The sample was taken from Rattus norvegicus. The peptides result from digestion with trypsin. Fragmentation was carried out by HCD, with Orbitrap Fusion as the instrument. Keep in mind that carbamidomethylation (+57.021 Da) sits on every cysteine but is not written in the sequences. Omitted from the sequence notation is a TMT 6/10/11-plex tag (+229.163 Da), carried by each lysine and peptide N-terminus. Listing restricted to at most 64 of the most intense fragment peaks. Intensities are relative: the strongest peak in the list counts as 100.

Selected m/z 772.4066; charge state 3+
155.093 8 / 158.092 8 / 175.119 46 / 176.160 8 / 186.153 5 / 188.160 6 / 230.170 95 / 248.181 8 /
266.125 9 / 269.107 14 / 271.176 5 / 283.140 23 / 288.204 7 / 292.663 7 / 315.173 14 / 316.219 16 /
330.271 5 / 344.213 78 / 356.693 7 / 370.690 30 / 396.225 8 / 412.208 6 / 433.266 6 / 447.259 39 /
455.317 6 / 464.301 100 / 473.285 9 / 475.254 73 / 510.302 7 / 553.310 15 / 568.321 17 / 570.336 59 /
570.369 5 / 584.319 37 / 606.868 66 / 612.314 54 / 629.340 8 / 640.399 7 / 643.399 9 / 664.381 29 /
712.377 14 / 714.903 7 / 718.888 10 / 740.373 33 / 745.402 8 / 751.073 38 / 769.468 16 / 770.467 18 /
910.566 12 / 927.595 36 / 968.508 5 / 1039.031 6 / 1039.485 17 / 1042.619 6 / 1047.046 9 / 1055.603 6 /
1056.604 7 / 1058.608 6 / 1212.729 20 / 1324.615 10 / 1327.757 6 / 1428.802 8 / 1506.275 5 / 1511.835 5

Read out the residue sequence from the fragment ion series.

The neutral mass is 2314.198 Da for the 3+ precursor at m/z 772.4066.

The y series is read from the C-terminus and starts from water plus a proton (19.018):
y1 175.119: +156.101 = R
y2 288.204: +113.085 = L/I
y4 473.285: +185.081 = tentatively A + N, or G + Q, order unknown
y5 570.336: +97.051 = P
y6 927.595: +357.259 = K(+229.16)
y7 1042.619: +115.024 = D
y9 1212.729: +170.110 = tentatively A + V, or G + L/I, order unknown
y10 1327.757: +115.028 = D
y11 1428.802: +101.045 = T
From: last y ion; to: whole peptide (MH+); difference: 886.40 = a gap, left open

For the b series, read from the N-terminus and start from a proton (1.007):
b1 344.213: +343.206 = N with the terminal +229.16
b2 475.254: +131.041 = M
b3 612.314: +137.060 = H
b4 740.373: +128.059 = Q

Given the precursor mass, the b ion at 740.373 and the y ion at 1428.802 break bonds that are 147.04 apart: M(+15.99)

That gives NMHQM[+15.9949]TD(170.110 Da)DKP(185.081 Da)LR; these steps do not settle the rest. L stands for leucine or isoleucine, which have the same mass.

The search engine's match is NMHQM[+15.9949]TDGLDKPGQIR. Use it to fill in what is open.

170.110 = GL (calculated 170.106)
185.081 = GQ (calculated 185.080)
Whole peptide: calculated 2314.193 Da, measured 2314.198.

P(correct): 0.99
Matched peaks: 464.30: y6++, 230.17: whole tag, 344.21: b1, 475.25: b2, 606.87: y9++, 570.34: y5, 612.31: b3, 175.12: y1, 447.26: a2, 751.07: p-CH4SO+++, 584.32: a3, 927.60: y6, 740.37: b4, 370.69: b4++, 664.38: y10++, 283.14: internal-PGQ, 1212.73: y9, 1039.49: b7-CH4SO, 316.22: a1, 553.31: y5-NH3, 712.38: a4, 269.11: internal-MH, 910.57: y6-NH3, 1324.62: b10-CH4SO, 266.13: internal-HQ, 473.29: y4, 643.40: internal-GLDK, 396.23: internal-PGQI, 158.09: y1-NH3, 1428.80: y11, 640.40: internal-KPGQ, 714.90: y11++, 288.20: y2, 455.32: internal-KP, 1042.62: y7, 1327.76: y10, 1511.84: y12-CH4SO, 271.18: y2-NH3